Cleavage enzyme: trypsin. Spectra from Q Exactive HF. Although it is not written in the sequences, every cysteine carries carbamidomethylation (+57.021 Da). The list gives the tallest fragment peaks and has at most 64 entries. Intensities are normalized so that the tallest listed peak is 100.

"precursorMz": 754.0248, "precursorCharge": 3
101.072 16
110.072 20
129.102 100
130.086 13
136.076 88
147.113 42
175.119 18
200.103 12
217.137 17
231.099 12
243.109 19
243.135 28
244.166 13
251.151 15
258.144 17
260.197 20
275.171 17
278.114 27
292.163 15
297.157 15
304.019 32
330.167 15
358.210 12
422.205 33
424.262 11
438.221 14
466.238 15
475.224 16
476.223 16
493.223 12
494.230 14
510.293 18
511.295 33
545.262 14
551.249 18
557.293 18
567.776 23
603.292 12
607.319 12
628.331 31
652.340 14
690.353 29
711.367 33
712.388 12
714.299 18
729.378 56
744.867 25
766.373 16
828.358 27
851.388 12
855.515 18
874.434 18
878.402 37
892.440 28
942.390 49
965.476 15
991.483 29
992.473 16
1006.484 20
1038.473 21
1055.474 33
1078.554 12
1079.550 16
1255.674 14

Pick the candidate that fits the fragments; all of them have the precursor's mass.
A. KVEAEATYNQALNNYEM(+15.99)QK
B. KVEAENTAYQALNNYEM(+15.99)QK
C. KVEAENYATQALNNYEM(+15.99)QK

A, that is, KVEAEATYNQALNNYEM(+15.99)QK.

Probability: 99%
Matched peaks: 147.113 y1; 275.171 y2; 422.205 y3; 551.249 y4; 828.358 y6; 942.390 y7; 1055.474 y8; 557.293 b5; 628.331 b6; 729.378 b7; 892.440 b8; 1006.484 b9; 567.776 b10^2; 603.292 b11^2; 129.102 y1-18; 130.086 y1-17; 258.144 y2-17; 358.210 y3-64; 878.402 y7-64; 991.483 y8-64; 711.367 b7-18; 874.434 b8-18; 200.103 int QA; 243.109 int NQ; 278.114 int YN; 101.072 imm. Q; 136.076 imm. Y